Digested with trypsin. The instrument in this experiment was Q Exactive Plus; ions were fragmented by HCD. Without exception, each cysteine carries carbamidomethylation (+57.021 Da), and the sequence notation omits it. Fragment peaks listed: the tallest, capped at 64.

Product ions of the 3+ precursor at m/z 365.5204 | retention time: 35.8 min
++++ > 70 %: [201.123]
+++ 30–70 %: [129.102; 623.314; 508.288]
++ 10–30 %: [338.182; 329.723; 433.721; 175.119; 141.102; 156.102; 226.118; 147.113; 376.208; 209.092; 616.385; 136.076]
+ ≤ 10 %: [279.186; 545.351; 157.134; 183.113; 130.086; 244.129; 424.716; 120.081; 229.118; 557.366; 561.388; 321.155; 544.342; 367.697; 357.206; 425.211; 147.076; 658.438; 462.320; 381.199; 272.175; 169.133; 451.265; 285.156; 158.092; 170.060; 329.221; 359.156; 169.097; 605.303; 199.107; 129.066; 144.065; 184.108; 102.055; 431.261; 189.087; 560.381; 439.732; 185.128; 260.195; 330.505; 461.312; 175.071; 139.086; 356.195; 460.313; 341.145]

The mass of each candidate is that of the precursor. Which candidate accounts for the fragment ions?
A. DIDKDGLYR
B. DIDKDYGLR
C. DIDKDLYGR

A fits best. Matches among the b and y ions: 8 for A, 6 for B and 6 for C.

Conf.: confident, 99%
Peak assignments: y1 at 175.119 | y2 at 338.182 | y3 at 451.265 | y4 at 508.288 | y5 at 623.314 | y6++ at 376.208 | y7++ at 433.721 | b2 at 229.118 | y1-NH3 at 158.092 | y2-NH3 at 321.155 | y5-H2O at 605.303 | y6-NH3++ at 367.697 | y7-H2O++ at 424.716 | y7-NH3++ at 425.211 | a2 at 201.123 | int(DK) at 244.129 | int(DKD) at 359.156 | imm Y at 136.076